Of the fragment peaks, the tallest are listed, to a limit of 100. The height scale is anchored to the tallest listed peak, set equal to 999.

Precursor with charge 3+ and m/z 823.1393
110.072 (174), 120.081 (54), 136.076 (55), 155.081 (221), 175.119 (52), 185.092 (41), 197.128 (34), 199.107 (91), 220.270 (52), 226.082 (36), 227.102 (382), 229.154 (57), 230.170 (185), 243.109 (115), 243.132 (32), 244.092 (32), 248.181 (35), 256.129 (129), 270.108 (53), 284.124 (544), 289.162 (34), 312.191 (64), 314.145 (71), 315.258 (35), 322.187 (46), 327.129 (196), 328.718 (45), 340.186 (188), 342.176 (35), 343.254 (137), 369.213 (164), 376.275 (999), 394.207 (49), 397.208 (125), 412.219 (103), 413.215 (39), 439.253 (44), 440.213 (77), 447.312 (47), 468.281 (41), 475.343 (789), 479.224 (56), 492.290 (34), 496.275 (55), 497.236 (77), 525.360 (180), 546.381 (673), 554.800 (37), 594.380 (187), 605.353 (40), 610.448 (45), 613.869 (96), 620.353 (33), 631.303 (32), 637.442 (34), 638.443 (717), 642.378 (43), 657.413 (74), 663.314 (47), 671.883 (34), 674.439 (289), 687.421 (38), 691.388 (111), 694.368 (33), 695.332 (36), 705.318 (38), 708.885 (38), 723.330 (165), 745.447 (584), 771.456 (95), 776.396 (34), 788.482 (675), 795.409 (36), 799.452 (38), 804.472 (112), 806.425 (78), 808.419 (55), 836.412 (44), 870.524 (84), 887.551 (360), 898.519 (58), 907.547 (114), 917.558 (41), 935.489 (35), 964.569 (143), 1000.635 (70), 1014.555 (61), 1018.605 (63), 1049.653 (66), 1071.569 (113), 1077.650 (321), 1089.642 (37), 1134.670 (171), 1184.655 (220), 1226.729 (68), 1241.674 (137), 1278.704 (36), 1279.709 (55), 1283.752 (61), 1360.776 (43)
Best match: no peptide assigned
Precursor neutral mass: 2466.396 Da

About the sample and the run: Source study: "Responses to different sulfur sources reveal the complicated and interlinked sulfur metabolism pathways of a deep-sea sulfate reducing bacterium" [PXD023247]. Sampled organism(s): Oceanidesulfovibrio marinus. Digestion: trypsin. Setup: Q Exactive Plus, HCD.